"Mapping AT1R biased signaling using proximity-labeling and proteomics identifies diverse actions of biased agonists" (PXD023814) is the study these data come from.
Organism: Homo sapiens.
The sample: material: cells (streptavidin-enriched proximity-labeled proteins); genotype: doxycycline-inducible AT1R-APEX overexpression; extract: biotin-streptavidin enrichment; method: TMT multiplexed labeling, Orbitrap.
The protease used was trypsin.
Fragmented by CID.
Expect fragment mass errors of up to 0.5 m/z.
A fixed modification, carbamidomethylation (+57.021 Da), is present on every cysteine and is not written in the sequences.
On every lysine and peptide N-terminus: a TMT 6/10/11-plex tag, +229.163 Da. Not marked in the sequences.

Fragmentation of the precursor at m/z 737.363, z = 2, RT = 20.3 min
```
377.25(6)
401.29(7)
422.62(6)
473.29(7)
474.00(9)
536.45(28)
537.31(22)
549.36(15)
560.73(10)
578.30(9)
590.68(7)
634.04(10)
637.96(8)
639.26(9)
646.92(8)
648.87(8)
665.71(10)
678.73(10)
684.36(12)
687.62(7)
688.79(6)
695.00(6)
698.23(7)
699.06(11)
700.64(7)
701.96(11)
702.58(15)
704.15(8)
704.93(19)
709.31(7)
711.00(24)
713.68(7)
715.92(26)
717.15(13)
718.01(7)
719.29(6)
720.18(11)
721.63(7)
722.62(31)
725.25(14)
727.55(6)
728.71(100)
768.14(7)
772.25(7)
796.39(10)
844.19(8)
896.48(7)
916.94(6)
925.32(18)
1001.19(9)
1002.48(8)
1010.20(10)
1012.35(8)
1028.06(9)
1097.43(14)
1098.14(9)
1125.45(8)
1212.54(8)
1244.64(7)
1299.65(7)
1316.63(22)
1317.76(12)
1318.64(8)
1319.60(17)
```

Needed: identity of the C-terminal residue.
That is arginine (R).

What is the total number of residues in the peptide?
A total of 11 residues.

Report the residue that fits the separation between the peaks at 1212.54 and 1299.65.
Taking the difference yields 87.11, in agreement with serine (S), residue mass 87.03.

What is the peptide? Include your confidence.
#1 FSNSMESLSSR - 99%

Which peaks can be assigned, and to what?
377.25 [b1], 549.36 [y5], 578.30 [b3], 728.71 [p-H2O^2], 796.39 [b5], 896.48 [y8], 925.32 [b6], 1012.35 [b7], 1097.43 [y10], 1125.45 [b8], 1212.54 [b9], 1299.65 [b10]

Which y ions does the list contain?
y5, y8 and y10.

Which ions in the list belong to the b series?
b1, b3, b5, b6, b7, b8, b9 and b10.

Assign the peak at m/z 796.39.
You are looking at b5 at m/z 796.39, which corresponds to the first 5 residues (FSNSM), charge 1+.

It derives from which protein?
Inactive tyrosine-protein kinase PEAK1 (PEAK1, Q9H792), residues 1247 to 1257.